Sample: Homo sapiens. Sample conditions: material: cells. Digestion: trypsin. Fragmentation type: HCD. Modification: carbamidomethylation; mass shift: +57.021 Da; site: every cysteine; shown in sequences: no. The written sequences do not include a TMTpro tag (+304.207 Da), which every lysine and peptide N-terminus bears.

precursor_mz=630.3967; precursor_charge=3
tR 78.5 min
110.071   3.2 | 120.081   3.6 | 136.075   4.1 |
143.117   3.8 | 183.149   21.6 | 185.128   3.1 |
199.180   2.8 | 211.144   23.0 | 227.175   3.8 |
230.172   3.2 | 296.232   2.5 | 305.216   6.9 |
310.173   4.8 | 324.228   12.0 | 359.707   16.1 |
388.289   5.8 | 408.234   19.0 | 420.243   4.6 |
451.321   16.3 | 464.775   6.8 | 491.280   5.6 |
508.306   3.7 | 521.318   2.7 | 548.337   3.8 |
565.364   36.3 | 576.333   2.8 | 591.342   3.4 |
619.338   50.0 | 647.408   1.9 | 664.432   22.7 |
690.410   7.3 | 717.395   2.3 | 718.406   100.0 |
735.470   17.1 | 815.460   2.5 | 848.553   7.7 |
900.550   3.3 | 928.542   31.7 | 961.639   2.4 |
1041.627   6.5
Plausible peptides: {"DAQVPIILAVNK": "99%"}
PTMs: only the fixed ones | Elemental formula: C74[13C]14H151N17[15N]4O23 | Error: +2.1 ppm | Explained intensity: 82% | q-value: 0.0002 | From protein: Translation initiation factor IF-2, mitochondrial (MTIF2, P46199) | Species: Homo sapiens | Measured neutral mass: 1888.168 Da | Stretches of unproven order: none
Interpreted peaks:
451.321: y1
565.364: y2
664.432: y3
735.470: y4
848.553: y5
961.639: y6
420.243: b1
491.280: b2
619.338: b3
718.406: b4
815.460: b5
928.542: b6
1041.627: b7
548.337: y2-NH3
647.408: y3-NH3
591.342: a3
690.410: a4
900.550: a6
183.149: internal-PI-CO
185.128: internal-LA
199.180: internal-II-CO
211.144: internal-PI
227.175: internal-II
324.228: internal-PII
305.216: cleaved tag